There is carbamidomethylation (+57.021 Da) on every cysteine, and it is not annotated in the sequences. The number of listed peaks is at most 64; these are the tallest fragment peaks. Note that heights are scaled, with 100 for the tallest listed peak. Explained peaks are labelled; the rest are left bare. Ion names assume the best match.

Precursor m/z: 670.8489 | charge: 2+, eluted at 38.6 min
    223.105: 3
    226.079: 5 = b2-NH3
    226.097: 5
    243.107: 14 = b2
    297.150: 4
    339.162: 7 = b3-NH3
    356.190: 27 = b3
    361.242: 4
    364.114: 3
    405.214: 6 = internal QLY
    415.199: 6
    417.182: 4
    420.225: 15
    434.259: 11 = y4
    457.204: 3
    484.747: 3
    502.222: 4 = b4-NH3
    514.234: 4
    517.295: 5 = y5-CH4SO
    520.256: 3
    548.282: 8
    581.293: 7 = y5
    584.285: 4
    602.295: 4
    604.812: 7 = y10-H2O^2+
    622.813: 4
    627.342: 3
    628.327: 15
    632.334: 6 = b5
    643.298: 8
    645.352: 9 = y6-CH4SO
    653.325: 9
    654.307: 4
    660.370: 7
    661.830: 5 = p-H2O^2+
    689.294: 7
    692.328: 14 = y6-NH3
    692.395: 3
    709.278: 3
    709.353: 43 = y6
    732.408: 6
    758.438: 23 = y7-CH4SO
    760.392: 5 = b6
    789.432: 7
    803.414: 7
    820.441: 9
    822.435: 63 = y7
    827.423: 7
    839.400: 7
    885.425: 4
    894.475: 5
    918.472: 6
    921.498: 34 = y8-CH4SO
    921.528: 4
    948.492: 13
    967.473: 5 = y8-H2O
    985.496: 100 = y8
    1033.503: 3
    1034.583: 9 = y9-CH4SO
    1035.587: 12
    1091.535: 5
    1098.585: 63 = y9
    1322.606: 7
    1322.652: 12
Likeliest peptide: NQLYLQM[Oxidation]SSLK
Probability correct: 99%
Also possible: none
Formula: C58H97N15O19S | Mass error: +2.0 ppm | Precursor neutral mass: 1339.683 Da | Residues whose order the peaks leave open: N1-Q2, S8-K11

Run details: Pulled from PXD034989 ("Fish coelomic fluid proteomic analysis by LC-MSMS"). Protease used: trypsin. Data were collected on timsTOF Pro.